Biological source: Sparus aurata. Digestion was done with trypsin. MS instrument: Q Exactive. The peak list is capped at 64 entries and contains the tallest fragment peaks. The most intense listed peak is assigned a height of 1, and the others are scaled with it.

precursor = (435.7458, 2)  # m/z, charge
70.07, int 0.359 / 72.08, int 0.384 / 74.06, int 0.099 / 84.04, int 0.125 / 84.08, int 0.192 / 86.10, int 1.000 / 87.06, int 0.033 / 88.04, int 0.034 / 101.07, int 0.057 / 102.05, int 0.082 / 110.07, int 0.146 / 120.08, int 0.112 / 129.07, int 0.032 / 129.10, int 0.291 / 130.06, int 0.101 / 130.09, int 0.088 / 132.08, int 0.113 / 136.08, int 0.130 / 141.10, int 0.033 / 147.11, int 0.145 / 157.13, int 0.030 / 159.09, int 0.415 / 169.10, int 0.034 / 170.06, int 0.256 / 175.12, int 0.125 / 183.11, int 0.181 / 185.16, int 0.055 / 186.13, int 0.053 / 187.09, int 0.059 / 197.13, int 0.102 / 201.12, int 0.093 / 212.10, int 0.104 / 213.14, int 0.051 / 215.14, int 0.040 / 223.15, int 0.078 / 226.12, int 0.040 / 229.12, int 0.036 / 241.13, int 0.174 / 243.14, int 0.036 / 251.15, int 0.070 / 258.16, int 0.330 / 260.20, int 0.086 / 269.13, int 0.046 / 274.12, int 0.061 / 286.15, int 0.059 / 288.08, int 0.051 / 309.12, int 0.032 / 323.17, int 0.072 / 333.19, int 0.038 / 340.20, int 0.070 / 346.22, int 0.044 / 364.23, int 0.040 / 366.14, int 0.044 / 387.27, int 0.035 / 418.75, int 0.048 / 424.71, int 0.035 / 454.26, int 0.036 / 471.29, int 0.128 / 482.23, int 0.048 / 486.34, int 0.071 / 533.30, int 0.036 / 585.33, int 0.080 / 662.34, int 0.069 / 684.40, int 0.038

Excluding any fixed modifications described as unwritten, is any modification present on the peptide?
No, none.

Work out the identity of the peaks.
  260.20 y2 +KL
  471.29 y4 +PN
  585.33 y5 +N
  684.40 y6 +V
  286.15 b2 +WV
  454.26 y4-NH3
  258.16 a2
  212.10 int. NP
  243.14 int. NK
  340.20 int. PNK
  70.07 immonium P
  72.08 immonium V
  84.08 immonium K-NH3
  86.10 immonium L/I
  87.06 immonium N
  159.09 immonium W

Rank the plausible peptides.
{"WVNPNKL": "99%"}

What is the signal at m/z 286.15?
For m/z 286.15, the assignment is b2: the first 2 residues (WV), charge 1+.

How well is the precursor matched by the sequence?
Expected m/z 435.7452; deviation +1.3 ppm.

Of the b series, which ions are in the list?
b2.